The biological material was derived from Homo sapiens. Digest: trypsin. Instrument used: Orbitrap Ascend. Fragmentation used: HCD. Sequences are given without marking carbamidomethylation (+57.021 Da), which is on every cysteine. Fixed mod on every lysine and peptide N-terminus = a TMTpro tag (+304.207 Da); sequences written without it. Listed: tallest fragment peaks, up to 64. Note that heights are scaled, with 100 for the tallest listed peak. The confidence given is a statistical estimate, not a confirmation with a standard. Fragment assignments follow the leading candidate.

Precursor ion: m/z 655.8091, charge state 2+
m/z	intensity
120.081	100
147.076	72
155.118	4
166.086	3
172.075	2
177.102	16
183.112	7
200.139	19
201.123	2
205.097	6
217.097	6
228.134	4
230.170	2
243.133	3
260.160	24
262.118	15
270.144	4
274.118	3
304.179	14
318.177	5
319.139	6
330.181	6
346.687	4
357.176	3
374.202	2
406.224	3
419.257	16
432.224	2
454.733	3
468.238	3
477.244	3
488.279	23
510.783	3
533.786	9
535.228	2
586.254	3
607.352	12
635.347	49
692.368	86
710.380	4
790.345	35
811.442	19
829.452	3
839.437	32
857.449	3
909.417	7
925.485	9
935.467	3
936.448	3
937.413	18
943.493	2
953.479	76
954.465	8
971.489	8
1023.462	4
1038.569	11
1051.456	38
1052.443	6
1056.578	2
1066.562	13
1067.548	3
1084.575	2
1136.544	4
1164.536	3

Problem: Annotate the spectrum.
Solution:
147.076 y1
260.160 y2
374.202 y3
419.257 b1
586.254 b2
790.345 b4
937.413 b5
1051.456 b6
1164.536 b7
243.133 y2-NH3
357.176 y3-NH3
488.279 b2-H3PO4
635.347 b3-H3PO4
692.368 b4-H3PO4
839.437 b5-H3PO4
953.479 b6-H3PO4
1066.562 b7-H3PO4
909.417 a5
1023.462 a6
1136.544 a7
177.102 int FG-CO
200.139 int NI-CO
205.097 int FG
228.134 int NI
262.118 int FN
319.139 int GFN
432.224 int GFNI
120.081 imm F

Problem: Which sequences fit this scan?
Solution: {"NS[Phospho]FGFNIQ": 0.99}

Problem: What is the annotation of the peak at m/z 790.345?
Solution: m/z 790.345, ion b4, the first 4 residues (NSFG), charge 1+.

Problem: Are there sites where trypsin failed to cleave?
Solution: None present.